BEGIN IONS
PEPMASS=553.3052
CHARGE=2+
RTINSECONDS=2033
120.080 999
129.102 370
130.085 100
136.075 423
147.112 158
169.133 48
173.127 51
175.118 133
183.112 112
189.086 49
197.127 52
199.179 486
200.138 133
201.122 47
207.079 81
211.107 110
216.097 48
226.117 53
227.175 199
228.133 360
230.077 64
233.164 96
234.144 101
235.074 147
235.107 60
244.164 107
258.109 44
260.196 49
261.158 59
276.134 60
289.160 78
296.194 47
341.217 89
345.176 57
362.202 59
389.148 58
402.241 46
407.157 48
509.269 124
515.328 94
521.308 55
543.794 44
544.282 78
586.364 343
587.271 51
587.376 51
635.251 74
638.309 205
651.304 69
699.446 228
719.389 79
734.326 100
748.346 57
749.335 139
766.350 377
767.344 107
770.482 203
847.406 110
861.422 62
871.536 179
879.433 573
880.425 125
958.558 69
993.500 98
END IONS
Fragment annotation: y1 +R = 175.118 | y2 +N = 289.160 | y3 +I = 402.241 | y4 +L = 515.328 | y5 +A = 586.364 | y6 +I = 699.446 | y7 +A = 770.482 | y8 +T = 871.536 | y9 +S = 958.558 | b2 +M(ox)S = 235.074 | b4 +TA = 407.157 | b4-H2O = 389.148 | a2 = 207.079
Rank 1: M(ox)STAIALINR [high, 99%]
Modifications: oxidation on M1
Elemental formula: C46H84N14O15S
Calculated mass: 1104.5961 Da
Intensity explained: 19%
Bonds covered: 9 of 9
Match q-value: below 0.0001
Protein match: Endoribonuclease dcr-1 (dcr-1, P34529)
Location: 568-577
Residues whose order the peaks leave open: none

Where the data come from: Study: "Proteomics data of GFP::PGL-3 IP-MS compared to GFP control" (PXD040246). Sample organism: Caenorhabditis elegans. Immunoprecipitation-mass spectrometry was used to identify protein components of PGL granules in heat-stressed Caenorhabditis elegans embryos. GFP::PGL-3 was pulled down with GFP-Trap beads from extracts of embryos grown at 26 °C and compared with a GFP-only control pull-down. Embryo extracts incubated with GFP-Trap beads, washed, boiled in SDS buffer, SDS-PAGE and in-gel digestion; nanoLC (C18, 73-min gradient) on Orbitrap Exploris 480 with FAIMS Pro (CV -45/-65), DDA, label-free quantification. The sample: material: embryos; treatment: heat stress (26 °C); extract: GFP-Trap immunoprecipitation. Enzymatic digestion was performed using trypsin. The mass spectrometer used was Orbitrap Exploris 480, with HCD as the fragmentation method.